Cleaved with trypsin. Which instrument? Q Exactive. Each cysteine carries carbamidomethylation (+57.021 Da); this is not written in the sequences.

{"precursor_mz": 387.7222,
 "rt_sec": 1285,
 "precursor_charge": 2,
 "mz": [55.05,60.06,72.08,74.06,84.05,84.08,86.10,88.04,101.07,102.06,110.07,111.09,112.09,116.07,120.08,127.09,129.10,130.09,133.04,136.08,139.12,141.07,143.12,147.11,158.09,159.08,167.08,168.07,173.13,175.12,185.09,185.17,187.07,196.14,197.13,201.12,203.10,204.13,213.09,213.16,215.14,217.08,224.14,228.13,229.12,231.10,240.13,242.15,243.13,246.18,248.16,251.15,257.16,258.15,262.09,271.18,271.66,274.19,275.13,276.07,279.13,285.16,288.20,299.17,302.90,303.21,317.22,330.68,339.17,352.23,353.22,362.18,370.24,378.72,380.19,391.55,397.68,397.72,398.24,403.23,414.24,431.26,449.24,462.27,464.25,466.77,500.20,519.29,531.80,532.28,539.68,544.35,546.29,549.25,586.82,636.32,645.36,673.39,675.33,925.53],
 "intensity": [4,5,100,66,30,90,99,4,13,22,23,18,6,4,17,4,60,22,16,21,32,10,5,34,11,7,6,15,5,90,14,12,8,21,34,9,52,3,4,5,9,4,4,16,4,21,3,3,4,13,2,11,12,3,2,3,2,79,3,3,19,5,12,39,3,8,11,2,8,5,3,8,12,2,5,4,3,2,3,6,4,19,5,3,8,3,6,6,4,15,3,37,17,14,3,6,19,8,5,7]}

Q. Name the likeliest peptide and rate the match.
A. TELNAVK
Conf.: 99%

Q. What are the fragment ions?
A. {"Imm-V": 72.08, "Imm-L/I": 86.10, "Imm-K-NH3": 84.08, "a1+": 74.06, "y1-H2O+": 129.10, "a2+": 203.10, "LNA internal": 299.17, "y5+": 544.35, "y1+": 147.11, "Imm-E-H2O": 84.05, "Imm-E": 102.06, "y1-NH3+": 130.09, "b2+": 231.10, "y4+": 431.26, "y2+": 246.18, "y3+": 317.22, "y6+": 673.39, "NAV internal": 285.16, "b2-H2O+": 213.09, "y4-NH3+": 414.24, "LNAV internal": 398.24, "precursor-H2O++": 378.72}